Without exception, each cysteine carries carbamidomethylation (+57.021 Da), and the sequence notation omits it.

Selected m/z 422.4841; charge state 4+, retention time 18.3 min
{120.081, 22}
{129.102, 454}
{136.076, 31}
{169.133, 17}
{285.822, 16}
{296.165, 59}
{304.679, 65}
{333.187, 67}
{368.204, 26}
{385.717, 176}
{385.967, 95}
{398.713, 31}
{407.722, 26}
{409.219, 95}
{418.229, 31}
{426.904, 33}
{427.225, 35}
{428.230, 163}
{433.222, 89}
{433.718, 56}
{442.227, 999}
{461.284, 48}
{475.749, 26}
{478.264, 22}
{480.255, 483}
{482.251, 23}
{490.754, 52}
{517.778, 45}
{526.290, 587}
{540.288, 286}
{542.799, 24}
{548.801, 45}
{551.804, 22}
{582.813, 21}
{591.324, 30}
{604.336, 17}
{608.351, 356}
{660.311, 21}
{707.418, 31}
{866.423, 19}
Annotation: y3 (409.219), y4 (480.255), y5 (608.351), y5++ (304.679), y6 (707.418), b4 (368.204), b9++ (398.713), b10++ (442.227), b11++ (490.754), b12++ (540.288), b13++ (604.336), b14+++ (426.904), y5-NH3 (591.324), y5-NH3++ (296.165), b10-NH3 (866.423), b10-H2O++ (433.222), b10-NH3++ (433.718), parent-NH3++++ (418.229), imm. F (120.081)
Ranking: {"RGPGASRGGSPVKASRF": "fairly high"}
Chemical formula: C71H119N27O21
Calculated mass: 1685.9074 Da
Cleavages seen: 7 of 16
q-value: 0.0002
Source protein: Myelin-associated oligodendrocyte basic protein (MOBP, Q13875)
Protein positions: 166-182
Protein's organism: Homo sapiens
Observed mass: 1685.907 Da
Order taken from the database: R1-G4, A5-G9, S15-F17

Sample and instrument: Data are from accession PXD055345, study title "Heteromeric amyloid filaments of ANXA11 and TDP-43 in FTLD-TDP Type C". The biological material was derived from Homo sapiens. Conditions of this sample: material: prefrontal cortex, sarkosyl-insoluble filament extract; clinical group: FTLD-TDP type C; extract: sarkosyl-insoluble, chymotrypsin digest; fraction: 4. Proteins were cut into peptides with chymotrypsin. Instrument used: Q Exactive Plus. Fragmentation used: HCD.